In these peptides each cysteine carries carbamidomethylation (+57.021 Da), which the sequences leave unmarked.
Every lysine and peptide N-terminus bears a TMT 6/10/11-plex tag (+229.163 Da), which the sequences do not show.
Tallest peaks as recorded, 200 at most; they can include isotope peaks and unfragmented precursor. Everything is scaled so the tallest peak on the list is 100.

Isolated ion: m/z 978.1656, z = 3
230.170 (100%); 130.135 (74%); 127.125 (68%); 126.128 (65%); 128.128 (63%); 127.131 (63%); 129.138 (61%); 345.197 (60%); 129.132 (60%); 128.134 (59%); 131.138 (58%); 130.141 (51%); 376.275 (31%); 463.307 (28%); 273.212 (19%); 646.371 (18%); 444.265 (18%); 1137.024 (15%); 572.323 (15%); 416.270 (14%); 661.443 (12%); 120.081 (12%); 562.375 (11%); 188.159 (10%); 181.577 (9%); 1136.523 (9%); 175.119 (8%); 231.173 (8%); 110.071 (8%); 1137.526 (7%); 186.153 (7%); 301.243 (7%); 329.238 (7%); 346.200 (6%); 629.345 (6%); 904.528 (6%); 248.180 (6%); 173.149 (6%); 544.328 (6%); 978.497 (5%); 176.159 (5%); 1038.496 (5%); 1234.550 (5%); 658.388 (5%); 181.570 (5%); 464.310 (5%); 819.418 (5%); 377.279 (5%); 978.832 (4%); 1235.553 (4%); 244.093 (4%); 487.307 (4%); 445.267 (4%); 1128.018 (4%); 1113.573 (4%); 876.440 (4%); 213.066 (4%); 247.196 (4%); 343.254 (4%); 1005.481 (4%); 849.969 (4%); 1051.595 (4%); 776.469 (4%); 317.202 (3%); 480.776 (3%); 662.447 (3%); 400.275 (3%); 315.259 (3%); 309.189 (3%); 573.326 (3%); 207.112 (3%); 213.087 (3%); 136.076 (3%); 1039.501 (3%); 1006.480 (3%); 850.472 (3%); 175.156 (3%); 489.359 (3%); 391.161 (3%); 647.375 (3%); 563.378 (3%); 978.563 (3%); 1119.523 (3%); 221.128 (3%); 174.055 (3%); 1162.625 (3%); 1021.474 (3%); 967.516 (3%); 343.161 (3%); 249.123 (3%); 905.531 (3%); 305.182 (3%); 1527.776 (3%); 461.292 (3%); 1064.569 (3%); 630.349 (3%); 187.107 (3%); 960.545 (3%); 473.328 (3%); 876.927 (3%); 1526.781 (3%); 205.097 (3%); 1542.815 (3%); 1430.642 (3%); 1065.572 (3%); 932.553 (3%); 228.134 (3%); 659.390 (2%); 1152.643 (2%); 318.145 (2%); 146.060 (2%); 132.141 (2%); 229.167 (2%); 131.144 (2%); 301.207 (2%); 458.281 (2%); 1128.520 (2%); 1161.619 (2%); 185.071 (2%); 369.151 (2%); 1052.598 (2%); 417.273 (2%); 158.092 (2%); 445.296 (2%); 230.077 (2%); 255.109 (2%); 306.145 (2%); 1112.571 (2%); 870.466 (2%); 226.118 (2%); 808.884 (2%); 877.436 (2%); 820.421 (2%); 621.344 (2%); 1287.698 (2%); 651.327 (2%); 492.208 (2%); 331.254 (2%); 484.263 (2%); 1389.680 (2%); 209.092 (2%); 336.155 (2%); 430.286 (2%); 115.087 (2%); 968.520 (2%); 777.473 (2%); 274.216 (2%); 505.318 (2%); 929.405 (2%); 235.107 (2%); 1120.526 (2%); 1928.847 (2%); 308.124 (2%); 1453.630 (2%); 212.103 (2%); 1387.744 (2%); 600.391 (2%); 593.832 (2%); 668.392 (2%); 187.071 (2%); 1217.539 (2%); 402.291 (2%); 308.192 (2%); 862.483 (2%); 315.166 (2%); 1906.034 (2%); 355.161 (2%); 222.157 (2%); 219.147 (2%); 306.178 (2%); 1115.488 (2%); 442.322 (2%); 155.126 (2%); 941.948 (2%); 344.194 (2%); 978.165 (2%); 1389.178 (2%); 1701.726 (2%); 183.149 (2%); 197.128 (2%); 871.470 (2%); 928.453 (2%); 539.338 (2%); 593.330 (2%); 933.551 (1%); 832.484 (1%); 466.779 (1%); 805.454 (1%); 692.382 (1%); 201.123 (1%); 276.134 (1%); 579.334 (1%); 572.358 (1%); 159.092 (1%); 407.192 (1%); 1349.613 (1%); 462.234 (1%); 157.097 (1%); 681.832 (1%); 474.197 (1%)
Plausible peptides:
  DVQGW(+3.99)GENDRGVSFTFGADVVSK (90%)
Precursor mass error: -0.6 ppm | Intensity explained: 77% | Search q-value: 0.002 | From protein: Serine/threonine-protein phosphatase PP1-beta catalytic subunit (Ppp1cb, P62141) | Taxon: Mus musculus
Fragment annotation: 120.081 imm(F), 126.128 reporter, 127.125 reporter, 127.131 reporter, 128.128 reporter, 128.134 reporter, 129.132 reporter, 129.138 reporter, 130.135 reporter, 130.141 reporter, 131.138 reporter, 131.144 reporter, 132.141 reporter 13C, 157.097 int GV, 159.092 imm(W), 187.071 int GE, 187.107 int VS, 205.097 int FG, 207.112 int SF-CO, 221.128 int FT-CO, 228.134 int VQ, 230.077 int ND, 230.170 cleaved tag, 231.173 cleaved tag 13C, 235.107 int SF, 244.093 int EN, 249.123 int FT, 276.134 int FGA, 306.145 int TFG, 317.202 a1, 318.145 int SFT-H2O, 336.155 int SFT, 343.161 int GADV, 345.197 b1, 346.200 b1 13C, 376.275 y1, 377.279 y1 13C, 391.161 int FGAD, 416.270 a2, 417.273 a2 13C, 444.265 b2, 445.267 b2 13C, 445.296 y2-H2O, 463.307 y2, 464.310 y2 13C, 544.328 a3, 562.375 y3, 563.378 y3 13C, 572.323 b3, 573.326 b3 13C, 629.345 b4, 630.349 b4 13C, 661.443 y4, 662.447 y4 13C, 776.469 y5, 777.473 y5 13C, 808.884 b13-NH3^2+, 819.418 b5, 820.421 b5 13C, 849.969 y14^2+, 850.472 y14^2+ 13C, 876.440 b6, 877.436 b6 13C, 904.528 y7, 905.531 y7 13C, 978.165 prec^3+, 978.497 prec^3+ 13C, 978.832 prec^3+ 13C2, 1005.481 b7, 1006.480 b7 13C, 1051.595 y8, 1052.598 y8 13C, 1119.523 b8, 1120.526 b8 13C, 1128.018 b19-NH3^2+, 1128.520 b19-NH3^2+ 13C, 1136.523 b19^2+, 1137.024 b19^2+ 13C, 1137.526 b19^2+ 13C2, 1152.643 y9, 1234.550 b9, 1235.553 b9 13C, 1430.642 b11-NH3

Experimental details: Sample origin: Mus musculus. Experimental condition: strain: C57BL/6J background; material: hippocampus; time: postnatal day 20; extract: total proteome (phospho-enrichment flow-through), high-pH reversed-phase fraction; tmt mix: 5 control and 5 Ndr1/2 double knockout hippocampi; fraction: high-pH fraction 4. Proteolysis: trypsin. Fragmentation: HCD; instrument: Orbitrap Eclipse.